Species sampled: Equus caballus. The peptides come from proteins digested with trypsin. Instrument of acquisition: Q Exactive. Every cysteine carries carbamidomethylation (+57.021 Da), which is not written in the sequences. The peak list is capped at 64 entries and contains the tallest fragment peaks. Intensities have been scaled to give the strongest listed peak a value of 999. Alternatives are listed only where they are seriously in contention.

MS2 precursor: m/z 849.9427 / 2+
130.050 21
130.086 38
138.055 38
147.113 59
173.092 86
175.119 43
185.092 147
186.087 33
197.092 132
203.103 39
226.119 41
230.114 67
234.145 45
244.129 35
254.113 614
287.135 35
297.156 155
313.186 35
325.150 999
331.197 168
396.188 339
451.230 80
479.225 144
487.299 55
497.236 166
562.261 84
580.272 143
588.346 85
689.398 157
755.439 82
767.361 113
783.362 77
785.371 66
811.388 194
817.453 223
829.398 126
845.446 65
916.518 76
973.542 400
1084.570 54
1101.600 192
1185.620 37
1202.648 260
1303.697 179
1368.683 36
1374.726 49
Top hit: VN(-nh3)GAATTQGVQTTRPSK
Est. probability: 75%
Precursor neutral mass: 1697.871 Da
Fragment matches: y1 (147.113), y2 (234.145), y3 (331.197), y4 (487.299), y5 (588.346), y6 (689.398), y7 (817.453), y8 (916.518), y9 (973.542), y10 (1101.600), y11 (1202.648), y12 (1303.697), y13 (1374.726), b2 (197.092), b3 (254.113), b4 (325.150), b5 (396.188), b6 (497.236), b9 (783.362), b14 (1368.683), y1-NH3 (130.086), y3-H2O (313.186), y10-NH3 (1084.570), y11-NH3 (1185.620), b6-H2O (479.225), b7-H2O (580.272), a3 (226.119), a4 (297.156), internal AT (173.092), internal PS (185.092), internal QG (186.087), internal TT (203.103), internal TQ (230.114), internal AAT (244.129), internal TQG (287.135)